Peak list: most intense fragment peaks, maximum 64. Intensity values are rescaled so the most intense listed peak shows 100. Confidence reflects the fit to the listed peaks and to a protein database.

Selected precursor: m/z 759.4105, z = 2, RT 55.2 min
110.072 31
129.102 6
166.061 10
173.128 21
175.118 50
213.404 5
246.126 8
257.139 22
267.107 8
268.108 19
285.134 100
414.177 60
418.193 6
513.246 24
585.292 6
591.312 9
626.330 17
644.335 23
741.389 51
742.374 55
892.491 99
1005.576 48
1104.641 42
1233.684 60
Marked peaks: y1 +R (175.118); y8 (892.491); y9 +L (1005.576); y10 +V (1104.641); y11 +E (1233.684); b2 +FH (285.134); b3 +E (414.177); b4 +V (513.246); b5 +L (626.330); a2 (257.139); HE internal (267.107); Imm-H (110.072)
Suggested sequence: FHEVLPTYVSGIR [0.90]
Modified residues: none; Molecular formula: C71H108N18O19; Calculated monoisotopic mass: 1516.8038 Da; Precursor error: +1.7 ppm; Intensity explained: 72%; Backbone bonds with an ion: 5 of 12; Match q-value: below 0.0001

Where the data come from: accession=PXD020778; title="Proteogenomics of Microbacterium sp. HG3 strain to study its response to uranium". The material is from Microbacterium sp. The study examines the proteome of Microbacterium sp. HG3 exposed to 10 µM uranyl nitrate compared with unexposed control cultures. Samples were taken 30 min, 4 h and 24 h after exposure, and spectra were searched against a protein database derived from the strain's complete genome. Sample conditions: strain: HG3. Proteins were proteolysed with trypsin. Source instrument: Q Exactive HF.